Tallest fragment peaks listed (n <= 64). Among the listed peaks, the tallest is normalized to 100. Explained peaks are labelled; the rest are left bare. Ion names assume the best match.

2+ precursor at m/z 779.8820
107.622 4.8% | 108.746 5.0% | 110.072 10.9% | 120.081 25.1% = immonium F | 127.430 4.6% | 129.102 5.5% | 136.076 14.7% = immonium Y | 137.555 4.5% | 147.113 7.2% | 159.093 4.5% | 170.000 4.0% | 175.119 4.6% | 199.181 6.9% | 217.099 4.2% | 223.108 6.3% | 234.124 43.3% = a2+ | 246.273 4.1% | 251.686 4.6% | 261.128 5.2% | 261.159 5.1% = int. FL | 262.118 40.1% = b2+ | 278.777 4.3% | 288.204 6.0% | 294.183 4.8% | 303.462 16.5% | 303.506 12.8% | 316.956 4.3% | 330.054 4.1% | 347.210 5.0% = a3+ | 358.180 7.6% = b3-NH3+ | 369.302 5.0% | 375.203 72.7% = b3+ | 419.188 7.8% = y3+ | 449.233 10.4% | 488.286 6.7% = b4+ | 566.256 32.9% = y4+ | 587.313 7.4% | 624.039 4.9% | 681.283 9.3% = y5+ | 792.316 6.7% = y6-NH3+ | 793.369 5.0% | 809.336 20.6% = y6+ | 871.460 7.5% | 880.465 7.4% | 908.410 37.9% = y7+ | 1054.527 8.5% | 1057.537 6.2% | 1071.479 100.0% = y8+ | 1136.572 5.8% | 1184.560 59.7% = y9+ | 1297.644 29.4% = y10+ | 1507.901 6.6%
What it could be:
- NFLIYVQDFRED, 0.99
Mods: none
Elemental formula: C72H103N17O22
Precursor mass error: +2.0 ppm
Intensity explained: 71%
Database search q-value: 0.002
Protein's organism: Drosophila melanogaster
Observed mass: 1557.749 Da
Termini: one end was not made by the enzyme

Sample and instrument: Material from Drosophila melanogaster was analysed. Sample conditions: material: cultured cells; medium: Schneider's Drosophila medium; time: 48 h. Digest: trypsin. Run on Q Exactive HF, fragmented with HCD.